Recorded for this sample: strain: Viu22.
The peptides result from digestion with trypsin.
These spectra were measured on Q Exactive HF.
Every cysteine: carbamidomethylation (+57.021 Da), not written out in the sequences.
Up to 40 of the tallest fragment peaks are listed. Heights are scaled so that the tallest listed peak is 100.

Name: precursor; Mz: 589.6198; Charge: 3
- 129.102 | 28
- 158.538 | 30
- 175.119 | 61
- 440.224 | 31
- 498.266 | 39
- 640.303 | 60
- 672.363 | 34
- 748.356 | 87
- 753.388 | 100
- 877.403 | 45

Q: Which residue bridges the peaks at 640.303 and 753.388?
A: The gap equals 113.085 and corresponds to leucine or isoleucine (L/I), which has a residue mass of 113.084.

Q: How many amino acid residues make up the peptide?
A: It has 15 residues.

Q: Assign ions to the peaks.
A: y1 175.119; y4 498.266; y6 748.356; y7 877.403; b4 440.224; b6 640.303; b7 753.388

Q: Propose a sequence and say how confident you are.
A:
1. ARPDAEIHEYSPPER (very strong, 99%)